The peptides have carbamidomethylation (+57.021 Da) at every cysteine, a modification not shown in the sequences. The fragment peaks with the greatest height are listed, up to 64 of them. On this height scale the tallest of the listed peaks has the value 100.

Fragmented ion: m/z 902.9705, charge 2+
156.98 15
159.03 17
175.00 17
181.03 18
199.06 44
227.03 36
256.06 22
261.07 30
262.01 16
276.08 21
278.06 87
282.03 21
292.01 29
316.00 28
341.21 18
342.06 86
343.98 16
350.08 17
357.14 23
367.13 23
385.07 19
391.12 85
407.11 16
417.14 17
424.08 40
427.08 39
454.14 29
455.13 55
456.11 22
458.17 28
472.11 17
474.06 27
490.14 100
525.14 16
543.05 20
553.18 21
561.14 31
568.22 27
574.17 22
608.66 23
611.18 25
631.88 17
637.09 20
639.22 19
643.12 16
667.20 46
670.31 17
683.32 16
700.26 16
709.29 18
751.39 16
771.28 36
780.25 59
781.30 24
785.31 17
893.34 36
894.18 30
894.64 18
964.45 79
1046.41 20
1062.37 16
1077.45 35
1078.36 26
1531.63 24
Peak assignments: 156.98 is b(2)-H2O | 175.00 is b(2) | 256.06 is b(3)-H2O | 261.07 is y(3) | 407.11 is y(4)-NH3 | 424.08 is y(4) | 472.11 is a(5) | 553.18 is y(5) | 667.20 is y(6) | 700.26 is a(7) | 780.25 is y(7) | 781.30 is y(7) M+1 | 893.34 is y(8) | 964.45 is y(9) | 1077.45 is y(10) | 1078.36 is y(10) M+1 | 1531.63 is y(14)
Ranked matches:
1) SSVPEDLLAIINEYGGK (99%)
Calculated mass: 1803.9254 Da
Error: +0.6 ppm
Matched intensity: 28%
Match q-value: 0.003
Protein: Fructose-1,6-bisphosphate aldolase (Tery_4099, Q10XB7)
Position in protein: 235-251
Species: Trichodesmium erythraeum
Order not shown by the fragments: P4-L7, G15-K17

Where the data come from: The sample was taken from Trichodesmium erythraeum IMS101. Sample details: strain: IMS101. Digested with trypsin. The mass spectrometer used for acquisition was Orbitrap Fusion. Fragment masses are of low resolution, good to about 0.5 m/z.